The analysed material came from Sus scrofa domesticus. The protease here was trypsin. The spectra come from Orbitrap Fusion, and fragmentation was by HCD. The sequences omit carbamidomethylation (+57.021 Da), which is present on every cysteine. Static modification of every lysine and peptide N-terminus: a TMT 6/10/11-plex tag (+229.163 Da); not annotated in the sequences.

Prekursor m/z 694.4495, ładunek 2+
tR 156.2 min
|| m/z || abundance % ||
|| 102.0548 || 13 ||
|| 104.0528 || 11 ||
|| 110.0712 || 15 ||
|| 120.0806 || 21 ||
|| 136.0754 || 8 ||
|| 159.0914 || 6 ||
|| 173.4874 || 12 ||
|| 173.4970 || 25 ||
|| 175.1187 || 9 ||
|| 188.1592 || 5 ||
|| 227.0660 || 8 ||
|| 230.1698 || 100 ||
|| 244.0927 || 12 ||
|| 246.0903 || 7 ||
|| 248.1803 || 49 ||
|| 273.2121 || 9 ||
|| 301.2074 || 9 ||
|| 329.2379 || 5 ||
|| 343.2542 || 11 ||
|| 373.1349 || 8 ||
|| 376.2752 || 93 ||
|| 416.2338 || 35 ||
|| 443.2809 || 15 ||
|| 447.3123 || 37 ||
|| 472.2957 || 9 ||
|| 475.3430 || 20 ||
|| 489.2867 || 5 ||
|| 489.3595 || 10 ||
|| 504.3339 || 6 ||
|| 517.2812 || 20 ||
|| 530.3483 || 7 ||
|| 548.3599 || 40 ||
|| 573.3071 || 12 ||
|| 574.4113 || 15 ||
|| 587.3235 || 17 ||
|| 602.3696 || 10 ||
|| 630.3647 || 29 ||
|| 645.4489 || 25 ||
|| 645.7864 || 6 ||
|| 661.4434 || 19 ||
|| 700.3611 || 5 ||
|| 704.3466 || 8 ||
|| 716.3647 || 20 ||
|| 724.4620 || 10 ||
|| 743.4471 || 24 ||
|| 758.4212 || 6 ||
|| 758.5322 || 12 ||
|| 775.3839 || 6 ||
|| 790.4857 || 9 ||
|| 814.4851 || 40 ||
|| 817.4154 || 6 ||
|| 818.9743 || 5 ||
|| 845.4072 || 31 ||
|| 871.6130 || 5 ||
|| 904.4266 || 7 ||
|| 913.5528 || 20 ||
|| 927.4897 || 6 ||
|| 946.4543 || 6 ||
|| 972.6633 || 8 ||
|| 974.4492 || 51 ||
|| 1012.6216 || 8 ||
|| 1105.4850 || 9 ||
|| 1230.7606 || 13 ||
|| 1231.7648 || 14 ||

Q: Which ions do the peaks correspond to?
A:
mz,ion
230.1698,tag ion
273.2121,a1
301.2074,b1
376.2752,y1
416.2338,b2
475.3430,y2
489.2867,a3
517.2812,b3
574.4113,y3
602.3696,a4
630.3647,b4
645.4489,y4
743.4471,b5
758.5322,y5
814.4851,b6
871.6130,y6
913.5528,b7
972.6633,y7
1012.6216,b8

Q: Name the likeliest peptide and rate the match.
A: ADTLLAVVK
ID confidence: 0.99
Probably co-isolated: LEDEEEMNAELTAK, charge 3, m/z 694.02; its peaks: y2 447.3123, b2 472.2957, y3 548.3599, b3 587.3235, y4 661.4434, b4 716.3647, y5 790.4857, b5 845.4072, b6 974.4492, b7 1105.4850